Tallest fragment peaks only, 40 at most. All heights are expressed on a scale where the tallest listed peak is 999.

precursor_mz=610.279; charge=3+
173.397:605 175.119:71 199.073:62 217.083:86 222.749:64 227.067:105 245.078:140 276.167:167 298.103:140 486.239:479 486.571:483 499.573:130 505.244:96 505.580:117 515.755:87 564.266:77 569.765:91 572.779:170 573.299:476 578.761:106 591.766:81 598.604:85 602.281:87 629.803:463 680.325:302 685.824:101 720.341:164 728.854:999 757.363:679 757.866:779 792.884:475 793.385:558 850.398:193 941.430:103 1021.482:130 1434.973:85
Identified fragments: 175.119: y1; 217.083: a2; 227.067: b2-H2O; 245.078: b2; 276.167: y2; 298.103: b3-H2O; 505.244: y13^3; 505.580: y13^3 isotope; 515.755: y8^2; 564.266: y9-NH3^2; 572.779: y9^2; 573.299: y5; 629.803: y10^2; 680.325: y11^2; 720.341: y12-NH3^2; 728.854: y12^2; 757.363: y13^2; 757.866: y13^2 isotope; 792.884: y14^2; 793.385: y14^2 isotope; 850.398: y15^2
Ranked matches: {"EDAGPTNNWRDPAETR": "firm"}
Modified residues: none
Backbone bonds with an ion: 11 of 15
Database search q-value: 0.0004
Source protein: Phosphoenolpyruvate carboxykinase [GTP] (pckG, A0A0D8FW99)
Location: 83-98
Organism: Ferrimicrobium acidiphilum
Residues whose order the peaks leave open: W9-D11, P12-E14

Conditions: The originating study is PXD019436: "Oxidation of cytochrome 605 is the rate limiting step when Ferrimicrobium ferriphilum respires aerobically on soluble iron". The biological source of the sample is Ferrimicrobium acidiphilum DSM 19497. Experimental condition: run type: fraction series; strain: DSM 19497; material: cells; fraction: basic reverse phase fraction 03. enzyme=trypsin. Instrument used: Orbitrap Fusion. Fragmentation used: HCD.